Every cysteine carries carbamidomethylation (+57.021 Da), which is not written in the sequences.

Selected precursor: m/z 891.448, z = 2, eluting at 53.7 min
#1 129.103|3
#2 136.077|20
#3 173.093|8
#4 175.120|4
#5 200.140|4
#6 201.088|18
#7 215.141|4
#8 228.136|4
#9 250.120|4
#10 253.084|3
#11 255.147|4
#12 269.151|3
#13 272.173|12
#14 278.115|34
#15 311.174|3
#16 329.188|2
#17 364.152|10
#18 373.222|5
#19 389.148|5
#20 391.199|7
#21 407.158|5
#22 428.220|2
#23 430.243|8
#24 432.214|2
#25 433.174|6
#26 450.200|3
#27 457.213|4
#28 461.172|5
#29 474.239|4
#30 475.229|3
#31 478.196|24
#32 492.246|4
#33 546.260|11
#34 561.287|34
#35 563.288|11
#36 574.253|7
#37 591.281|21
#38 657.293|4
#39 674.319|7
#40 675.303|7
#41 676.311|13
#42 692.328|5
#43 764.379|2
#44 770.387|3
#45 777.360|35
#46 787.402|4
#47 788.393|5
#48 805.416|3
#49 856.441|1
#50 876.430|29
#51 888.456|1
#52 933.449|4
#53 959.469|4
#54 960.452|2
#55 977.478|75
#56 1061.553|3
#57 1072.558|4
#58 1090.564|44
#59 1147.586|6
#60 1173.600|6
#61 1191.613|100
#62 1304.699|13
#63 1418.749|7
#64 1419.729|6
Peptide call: AEYNITLTVTDMGTPR
Conf.: 50%
Next best: AEYNITITVTDMGTPR (prob. 50%)
Mass alone cannot separate the I and L versions.
Precursor neutral mass: 1780.881 Da
Ion assignments (first sequence):
imm(Y)	136.077
a2	173.093
y1	175.120
NI-CO internal	200.140
b2	201.088
IT internal	215.141
NI internal	228.136
YN-CO internal	250.120
y2-NH3	255.147
y2	272.173
YN internal	278.115
b3	364.152
y3	373.222
EYN-H2O internal	389.148
YNI internal	391.199
EYN internal	407.158
y4	430.243
a4	450.200
b4-NH3	461.172
b4	478.196
YNIT internal	492.246
y5	561.287
a5	563.288
b5-NH3	574.253
b5	591.281
b6-H2O	674.319
b6-NH3	675.303
y6	676.311
b6	692.328
y7	777.360
b7-H2O	787.402
b7-NH3	788.393
b7	805.416
y8	876.430
b8-H2O	888.456
y9-H2O	959.469
y9-NH3	960.452
y9	977.478
y10-H2O	1072.558
y10	1090.564
y11-H2O	1173.600
y11	1191.613
y12	1304.699
y13	1418.749

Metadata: The analysed material came from Homo sapiens. Enzymatic digestion was performed using trypsin. Fragmentation method: HCD.